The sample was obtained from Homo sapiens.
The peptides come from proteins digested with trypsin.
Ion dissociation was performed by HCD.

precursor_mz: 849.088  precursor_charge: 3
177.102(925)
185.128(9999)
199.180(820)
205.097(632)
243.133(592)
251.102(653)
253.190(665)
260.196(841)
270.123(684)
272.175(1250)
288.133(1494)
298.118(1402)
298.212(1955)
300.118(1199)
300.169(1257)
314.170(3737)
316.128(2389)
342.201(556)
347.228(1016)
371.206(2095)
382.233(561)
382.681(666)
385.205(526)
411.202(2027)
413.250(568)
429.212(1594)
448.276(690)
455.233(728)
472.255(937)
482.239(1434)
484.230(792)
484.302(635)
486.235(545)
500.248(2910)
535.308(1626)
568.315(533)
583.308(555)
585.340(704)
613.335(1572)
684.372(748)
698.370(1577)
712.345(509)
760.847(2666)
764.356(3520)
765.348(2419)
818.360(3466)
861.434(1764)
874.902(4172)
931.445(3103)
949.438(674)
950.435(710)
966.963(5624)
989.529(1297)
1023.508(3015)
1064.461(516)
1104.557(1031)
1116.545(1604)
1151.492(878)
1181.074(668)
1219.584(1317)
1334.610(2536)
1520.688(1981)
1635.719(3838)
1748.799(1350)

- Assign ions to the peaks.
    260.196 y2 +LK
  347.228 y3 +S
  448.276 y4 +T
  535.308 y5 +S
  698.370 y6 +Y
  861.434 y7 +Y
  989.529 y8 +K
  1104.557 y9 +D
  1219.584 y10 +D
  1334.610 y11 +D
  1520.688 y12 +W
  760.847 y12++
  1635.719 y13 +D
  818.360 y13++
  1748.799 y14 +I
  874.902 y14++
  931.445 y15++ +L
  966.963 y16++ +A
  1023.508 y17++ +L
  1116.545 y18++ +W
  1181.074 y19++ +E
  185.128 b2 +AL
  314.170 b3 +E
  500.248 b4 +W
  613.335 b5 +L
  684.372 b6 +A
  482.239 b4-H2O
  472.255 a4
  585.340 a5
  243.133 internal-LE
  251.102 internal-YS
  272.175 internal-WL-CO
  288.133 internal-EW-CO
  298.118 internal-EW-H2O
  298.212 internal-LAL
  300.169 internal-WL
  316.128 internal-EW
  342.201 internal-LID
  371.206 internal-WLA
  411.202 internal-LEW-H2O
  429.212 internal-LEW

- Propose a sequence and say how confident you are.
  ALEWLALIDWDDDKYYSTSLK
Confidence: very strong
Runners-up: none

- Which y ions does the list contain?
  y2, y3, y4, y5, y6, y7, y8, y9, y10, y11, y12, y13, y14, y15, y16, y17, y18 and y19.

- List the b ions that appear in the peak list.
  b2, b3, b4, b5 and b6.